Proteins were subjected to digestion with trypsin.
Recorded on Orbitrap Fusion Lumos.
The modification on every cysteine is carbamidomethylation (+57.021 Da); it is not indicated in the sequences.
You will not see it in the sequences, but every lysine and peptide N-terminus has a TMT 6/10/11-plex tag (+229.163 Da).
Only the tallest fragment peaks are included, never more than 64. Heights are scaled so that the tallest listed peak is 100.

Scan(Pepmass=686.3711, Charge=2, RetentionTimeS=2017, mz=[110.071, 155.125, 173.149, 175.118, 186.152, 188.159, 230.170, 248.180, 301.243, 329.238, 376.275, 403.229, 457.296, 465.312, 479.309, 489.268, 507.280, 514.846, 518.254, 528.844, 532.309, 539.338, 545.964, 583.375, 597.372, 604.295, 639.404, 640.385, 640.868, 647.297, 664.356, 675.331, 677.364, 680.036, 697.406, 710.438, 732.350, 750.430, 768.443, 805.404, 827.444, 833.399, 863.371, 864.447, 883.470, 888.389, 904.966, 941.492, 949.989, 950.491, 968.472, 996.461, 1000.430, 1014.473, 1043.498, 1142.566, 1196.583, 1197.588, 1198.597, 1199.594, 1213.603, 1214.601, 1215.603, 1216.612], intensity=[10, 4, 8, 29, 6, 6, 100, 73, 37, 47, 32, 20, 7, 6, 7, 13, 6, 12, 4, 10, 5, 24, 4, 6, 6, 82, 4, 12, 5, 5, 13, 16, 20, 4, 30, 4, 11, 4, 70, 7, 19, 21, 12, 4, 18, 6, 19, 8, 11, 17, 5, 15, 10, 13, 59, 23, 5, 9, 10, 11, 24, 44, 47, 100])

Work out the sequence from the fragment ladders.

Precursor m/z = 686.3711, charge = 2+, neutral mass = 1370.728 Da.

Reading from the C-terminal end, the y series starts at water plus a proton (19.018):
y1 376.275: +357.257 = K(+229.16)
y2 539.338: +163.063 = Y
y3 640.385: +101.047 = T
y4 697.406: +57.021 = G
y5 768.443: +71.037 = A
y6 883.470: +115.027 = D
y7 1043.498: +160.028 = C(+57.02)
Step from the last y ion to MH+: 328.24 = V with the terminal +229.16

b ions read from the N-terminal end; the starting point is a proton (1.007):
b1 329.238: +328.231 = V with the terminal +229.16
b2 489.268: +160.030 = C(+57.02)
b3 604.295: +115.027 = D
b4 675.331: +71.036 = A
b5 732.350: +57.019 = G
b6 833.399: +101.049 = T
b7 996.461: +163.062 = Y
From the final b ion to the whole peptide (MH+ minus water): 357.26 = K(+229.16)

The peptide matched here is VCDAGTYK; its mass is calculated as 1370.727 Da.

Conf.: 99%
Ion assignments:
- y1, 376.275
- y2, 539.338
- y3, 640.385
- y4, 697.406
- y5, 768.443
- y6, 883.470
- y7, 1043.498
- b1, 329.238
- b2, 489.268
- b3, 604.295
- b4, 675.331
- b5, 732.350
- b6, 833.399
- b7, 996.461
- y5-18, 750.430
- a1, 301.243
- a6, 805.404
- a7, 968.472
- p-18(2+), 677.364
- cleaved tag, 230.170